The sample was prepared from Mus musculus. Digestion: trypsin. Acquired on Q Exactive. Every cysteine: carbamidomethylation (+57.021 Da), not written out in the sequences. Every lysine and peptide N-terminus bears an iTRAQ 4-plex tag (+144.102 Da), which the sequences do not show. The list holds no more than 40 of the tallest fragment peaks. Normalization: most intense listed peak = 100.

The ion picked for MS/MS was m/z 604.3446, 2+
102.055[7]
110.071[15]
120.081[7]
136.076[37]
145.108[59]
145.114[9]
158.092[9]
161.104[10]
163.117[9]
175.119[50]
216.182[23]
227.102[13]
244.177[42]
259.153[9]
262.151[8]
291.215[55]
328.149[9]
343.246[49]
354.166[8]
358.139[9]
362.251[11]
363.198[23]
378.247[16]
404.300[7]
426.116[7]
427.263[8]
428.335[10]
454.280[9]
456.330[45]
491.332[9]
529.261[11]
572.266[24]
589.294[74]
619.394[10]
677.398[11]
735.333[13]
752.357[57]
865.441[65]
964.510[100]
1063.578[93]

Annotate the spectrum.
102.055 E immonium; 136.076 Y immonium; 145.108 cleaved tag; 158.092 y1-NH3; 175.119 y1; 216.182 a1; 227.102 int PE; 244.177 b1; 262.151 y2; 328.149 int PET; 343.246 b2; 363.198 y3; 428.335 a3; 456.330 b3; 572.266 y5-NH3; 589.294 y5; 619.394 b4; 735.333 y6-NH3; 752.357 y6; 865.441 y7; 964.510 y8

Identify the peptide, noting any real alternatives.
1. VVLYPETSR (99%)

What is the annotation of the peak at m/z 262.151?
The ion observed at m/z 262.151 is y2. It represents the last 2 residues (SR), charge 1+.

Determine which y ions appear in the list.
y1, y2, y3, y5, y6, y7 and y8.